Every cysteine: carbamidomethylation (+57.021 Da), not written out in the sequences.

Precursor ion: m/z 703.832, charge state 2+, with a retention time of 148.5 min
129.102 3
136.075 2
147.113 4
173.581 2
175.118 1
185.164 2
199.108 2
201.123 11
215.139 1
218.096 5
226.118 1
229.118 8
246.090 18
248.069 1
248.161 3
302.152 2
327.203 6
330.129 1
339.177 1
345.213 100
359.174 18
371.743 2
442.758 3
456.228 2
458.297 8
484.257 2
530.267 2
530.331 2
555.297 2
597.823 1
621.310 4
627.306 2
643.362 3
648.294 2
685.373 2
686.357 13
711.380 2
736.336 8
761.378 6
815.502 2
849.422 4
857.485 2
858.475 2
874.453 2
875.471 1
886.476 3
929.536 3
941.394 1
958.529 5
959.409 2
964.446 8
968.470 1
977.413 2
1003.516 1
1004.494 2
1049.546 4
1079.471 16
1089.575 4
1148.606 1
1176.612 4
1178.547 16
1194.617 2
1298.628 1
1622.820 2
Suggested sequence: VEVDDIDNFANR
Confidence: 99%
Modifications: none
Molecular formula: C59H91N17O23
Calculated mass: 1405.6474 Da
Protein: DNA-directed RNA polymerase subunit beta (rpoB, A0A0V8RY46)
Precursor neutral mass: 1405.649 Da
Peak assignments:
y1 175.118
y5 621.310
y6 736.336
y7 849.422
y8 964.446
y9 1079.471
y10 1178.547
b2 229.118
a2 201.123
internal-VDD 330.129

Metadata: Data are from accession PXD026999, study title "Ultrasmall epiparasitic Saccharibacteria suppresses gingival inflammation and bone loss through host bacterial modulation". Organism: Schaalia odontolytica. The study asks how association with the ultrasmall epibiont Saccharibacteria (TM7) changes its host bacterium Schaalia odontolytica XH001 and its ability to induce periodontal inflammation. Cell wall proteomes of XH001 cultures with and without the TM7 epibiont (5 biological replicates each) were compared by nanoLC-MS/MS. Digestion enzyme: trypsin. Run on Orbitrap Fusion.